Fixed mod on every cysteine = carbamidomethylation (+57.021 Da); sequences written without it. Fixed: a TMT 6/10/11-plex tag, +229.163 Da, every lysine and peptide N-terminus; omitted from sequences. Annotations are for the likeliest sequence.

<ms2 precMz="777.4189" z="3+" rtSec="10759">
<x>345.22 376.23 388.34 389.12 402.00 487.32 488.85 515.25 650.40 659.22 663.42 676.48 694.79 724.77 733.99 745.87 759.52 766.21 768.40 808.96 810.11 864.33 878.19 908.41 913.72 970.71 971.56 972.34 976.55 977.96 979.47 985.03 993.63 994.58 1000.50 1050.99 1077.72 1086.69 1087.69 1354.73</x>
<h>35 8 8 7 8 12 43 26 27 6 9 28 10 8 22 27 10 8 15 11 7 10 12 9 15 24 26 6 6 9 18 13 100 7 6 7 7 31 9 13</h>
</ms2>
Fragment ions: b_1 = 345.22 | y_1 = 376.23 | b_2 = 402.00 | a_3 or y_2-H2O = 487.32 | y_4 2+ = 488.85 | b_3 = 515.25 | y_7 2+ = 676.48 | y_8 2+ = 733.99 | b_6 = 864.33 | y_11 2+ = 908.41 | b_12 2+ = 913.72 | y_4 = 976.55 | b_13 2+ = 977.96 | b_7 = 979.47 | y_13-NH3 2+ or y_13-H2O 2+ = 985.03 | y_13 2+ = 993.63 | b_10 = 1354.73
Putative IDs:
#1 N(deam)GIFSDDIFDNKEK 99%
Calculated mass: 2329.2410 Da
Explained intensity: 57%
Backbone bonds with an ion: 8 of 13
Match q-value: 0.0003
Protein match: Interferon-induced, double-stranded RNA-activated protein kinase (Eif2ak2, Q63184)
Position in protein: 461-474
Species: Rattus norvegicus
Neutral mass: 2329.235 Da

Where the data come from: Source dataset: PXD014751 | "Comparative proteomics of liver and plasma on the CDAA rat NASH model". The sample derives from Rattus norvegicus. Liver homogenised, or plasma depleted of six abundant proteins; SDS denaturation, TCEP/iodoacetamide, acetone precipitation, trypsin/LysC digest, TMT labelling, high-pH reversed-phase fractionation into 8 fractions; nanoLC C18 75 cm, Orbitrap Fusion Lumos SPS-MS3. The sample: strain: Han Wistar (RjHan:WI); time: 12 weeks on diet; diet: CDAA and CSAA animals mixed in one TMT plex. Peptides were generated by digestion with trypsin. Measured on Orbitrap Fusion Lumos (CID). Fragment tolerance: 0.5 m/z.